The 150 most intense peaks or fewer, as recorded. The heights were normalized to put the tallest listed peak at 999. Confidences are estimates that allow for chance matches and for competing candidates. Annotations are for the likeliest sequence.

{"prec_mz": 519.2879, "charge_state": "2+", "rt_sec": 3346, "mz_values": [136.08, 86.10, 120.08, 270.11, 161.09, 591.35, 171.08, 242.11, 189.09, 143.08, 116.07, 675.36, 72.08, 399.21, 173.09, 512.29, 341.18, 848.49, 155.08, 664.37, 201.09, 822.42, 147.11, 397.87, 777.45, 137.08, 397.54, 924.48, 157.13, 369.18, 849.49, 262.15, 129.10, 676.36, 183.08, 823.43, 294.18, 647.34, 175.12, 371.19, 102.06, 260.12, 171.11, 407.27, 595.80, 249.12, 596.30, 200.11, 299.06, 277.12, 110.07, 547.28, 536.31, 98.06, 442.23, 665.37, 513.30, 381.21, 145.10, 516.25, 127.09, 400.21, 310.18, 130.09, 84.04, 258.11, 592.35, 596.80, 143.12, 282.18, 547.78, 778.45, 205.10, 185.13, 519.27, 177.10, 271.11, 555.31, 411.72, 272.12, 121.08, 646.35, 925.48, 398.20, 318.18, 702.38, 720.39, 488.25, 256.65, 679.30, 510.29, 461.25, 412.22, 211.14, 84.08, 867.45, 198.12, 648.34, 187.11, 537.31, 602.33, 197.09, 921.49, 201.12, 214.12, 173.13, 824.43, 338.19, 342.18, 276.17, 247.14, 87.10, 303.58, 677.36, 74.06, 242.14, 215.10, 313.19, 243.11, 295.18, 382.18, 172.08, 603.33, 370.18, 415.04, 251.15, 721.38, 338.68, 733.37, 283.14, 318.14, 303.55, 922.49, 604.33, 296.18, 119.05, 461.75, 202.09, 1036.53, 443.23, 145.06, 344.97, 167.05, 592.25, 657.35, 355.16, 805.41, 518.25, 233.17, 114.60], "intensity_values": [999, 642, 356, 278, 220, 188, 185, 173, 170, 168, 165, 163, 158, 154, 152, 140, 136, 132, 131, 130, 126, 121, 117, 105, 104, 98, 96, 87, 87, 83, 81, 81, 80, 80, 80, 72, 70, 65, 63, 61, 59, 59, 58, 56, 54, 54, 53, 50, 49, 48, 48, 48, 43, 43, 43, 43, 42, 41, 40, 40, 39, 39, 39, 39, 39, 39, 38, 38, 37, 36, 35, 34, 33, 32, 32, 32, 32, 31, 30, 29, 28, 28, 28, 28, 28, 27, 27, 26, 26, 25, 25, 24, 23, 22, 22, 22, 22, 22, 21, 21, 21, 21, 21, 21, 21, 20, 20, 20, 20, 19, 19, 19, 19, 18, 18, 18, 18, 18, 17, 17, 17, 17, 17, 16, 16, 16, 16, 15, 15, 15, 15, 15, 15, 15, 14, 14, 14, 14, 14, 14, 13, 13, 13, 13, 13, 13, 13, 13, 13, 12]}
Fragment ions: 147.11 -> y1, 310.18 -> y2, 381.21 -> y3, 591.35 -> y5, 296.18 -> y5++, 720.39 -> y6, 867.45 -> y7, 924.48 -> y8, 171.11 -> b2, 318.18 -> b3, 657.35 -> b6, 129.10 -> y1-H2O, 130.09 -> y1-NH3, 702.38 -> y6-H2O, 143.12 -> a2, 510.29 -> precursor-H2O++, 282.18 -> int. PLA, 84.04 -> imm E-H2O, 84.08 -> imm K-NH3, 86.10 -> imm L/I, 102.06 -> imm E, 120.08 -> imm F, 136.08 -> imm Y, 87.10 -> imm L/I iso1, 121.08 -> imm F iso1, 137.08 -> imm Y iso1, 592.35 -> y5 iso1, 925.48 -> y8 iso1
Rank 1: LGFEPLAYK - 99%
Mods: none; Elemental formula: C51H76N10O13; Theoretical neutral mass: 1036.5593 Da; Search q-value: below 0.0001; From protein: 4-hydroxyphenylpyruvate dioxygenase (HPD, Q5EA20); Position in protein: 40-48; Order not fixed by the main ion series: P5-L6

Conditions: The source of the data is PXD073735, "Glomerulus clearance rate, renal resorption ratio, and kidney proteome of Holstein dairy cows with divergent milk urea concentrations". The sample material stems from Bos taurus. Sample details: strain: German Holstein; material: kidney cortex and medulla; medium: total mixed ration, 15% crude protein. The enzyme used for digestion was trypsin. Spectrometer: Q Exactive HF.